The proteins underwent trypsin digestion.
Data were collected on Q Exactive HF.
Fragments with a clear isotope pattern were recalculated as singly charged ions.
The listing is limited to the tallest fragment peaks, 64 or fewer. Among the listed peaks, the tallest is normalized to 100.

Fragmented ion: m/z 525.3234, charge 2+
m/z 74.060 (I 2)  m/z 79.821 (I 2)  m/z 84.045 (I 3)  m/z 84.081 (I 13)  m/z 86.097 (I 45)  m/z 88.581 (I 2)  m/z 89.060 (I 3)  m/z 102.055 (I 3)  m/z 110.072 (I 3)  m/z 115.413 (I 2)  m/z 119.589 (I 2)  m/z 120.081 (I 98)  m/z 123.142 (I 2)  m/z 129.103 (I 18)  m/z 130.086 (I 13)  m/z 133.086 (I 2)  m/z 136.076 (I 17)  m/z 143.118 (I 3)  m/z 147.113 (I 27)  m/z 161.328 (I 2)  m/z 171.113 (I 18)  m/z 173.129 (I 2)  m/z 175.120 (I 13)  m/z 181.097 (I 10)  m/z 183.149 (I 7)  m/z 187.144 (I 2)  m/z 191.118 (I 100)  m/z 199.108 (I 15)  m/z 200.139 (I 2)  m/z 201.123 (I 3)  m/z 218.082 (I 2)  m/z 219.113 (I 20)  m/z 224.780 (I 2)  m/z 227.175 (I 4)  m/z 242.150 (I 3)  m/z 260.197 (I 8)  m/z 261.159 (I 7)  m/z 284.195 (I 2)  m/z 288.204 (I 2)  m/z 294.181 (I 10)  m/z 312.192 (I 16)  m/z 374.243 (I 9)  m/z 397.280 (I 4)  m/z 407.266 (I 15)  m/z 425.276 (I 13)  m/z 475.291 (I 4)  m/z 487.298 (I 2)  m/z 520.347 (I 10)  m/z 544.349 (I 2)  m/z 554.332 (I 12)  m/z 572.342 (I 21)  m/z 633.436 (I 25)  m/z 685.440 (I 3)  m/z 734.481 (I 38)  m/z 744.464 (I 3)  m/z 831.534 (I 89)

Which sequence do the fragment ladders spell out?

The precursor ion (m/z 525.3234, charge 2+) has a neutral mass of 1048.632 Da.

y series, reading in from the C-terminus, initial value water plus a proton (19.018):
y1 147.113: +128.095 = K
y2 260.197: +113.084 = L/I
y3 407.266: +147.069 = F
y4 520.347: +113.081 = L/I
y5 633.436: +113.089 = L/I
y6 734.481: +101.045 = T
y7 831.534: +97.053 = P
Whole peptide (MH+) minus the last y ion: 218.11 = a gap that could be A + F

Sequence with mass gaps: [gap 218.11]PTLLFLK. L = Leu or Ile.

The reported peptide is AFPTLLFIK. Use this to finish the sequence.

AF accounts for the 218.11 gap (calc. 218.106).
Peptide mass: 1048.632 Da (calculated).

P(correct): 0.99
Assigned peaks: 191.118 -> a2; 120.081 -> immonium F; 831.534 -> y7; 86.097 -> immonium L/I; 734.481 -> y6; 147.113 -> y1; 633.436 -> y5; 572.342 -> internal-PTLLF; 219.113 -> b2; 129.103 -> y1-H2O; 171.113 -> internal-PT-CO; 312.192 -> internal-PTL; 407.266 -> y3; 199.108 -> internal-PT; 425.276 -> internal-PTLL; 84.081 -> immonium K-NH3; 130.086 -> y1-NH3; 520.347 -> y4; 294.181 -> internal-PTL-H2O; 181.097 -> internal-PT-H2O; 374.243 -> internal-LLF; 260.197 -> y2; 261.159 -> internal-LF; 227.175 -> internal-LL; 475.291 -> internal-TLLF; 74.060 -> immonium T